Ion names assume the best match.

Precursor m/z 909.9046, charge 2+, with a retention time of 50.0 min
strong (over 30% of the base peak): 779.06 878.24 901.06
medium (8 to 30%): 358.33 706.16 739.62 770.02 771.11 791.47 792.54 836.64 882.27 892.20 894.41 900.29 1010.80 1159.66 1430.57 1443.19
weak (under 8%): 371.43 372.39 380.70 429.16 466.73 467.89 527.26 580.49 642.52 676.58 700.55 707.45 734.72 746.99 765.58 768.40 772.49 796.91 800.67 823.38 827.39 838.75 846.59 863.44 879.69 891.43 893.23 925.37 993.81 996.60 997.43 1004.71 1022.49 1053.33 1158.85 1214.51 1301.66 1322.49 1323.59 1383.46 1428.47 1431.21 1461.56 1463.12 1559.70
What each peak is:
823.38: y7+
894.41: y8+ +A
1022.49: y9+ +Q
1159.66: y10+ +H
779.06: y13++ +FSY
836.64: y14++ +D
925.37: b7+
1430.57: b12+
1559.70: b13+ +E
770.02: y13-H2O++
901.06: precursor-H2O++
Assignment: FDFSYHQAM[+15.9949]TADEIK
Assignment confidence: high, 99%
Elemental formula: C81H115N19O27S | Precursor mass error: +0.9 ppm | Bond coverage: 8 of 14 | Protein match: Alanine--tRNA ligase (alaS, A0A1M5ZIY5)

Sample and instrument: The sample was digested using trypsin. These are CID spectra. Fragment masses are of low resolution, good to about 0.5 m/z.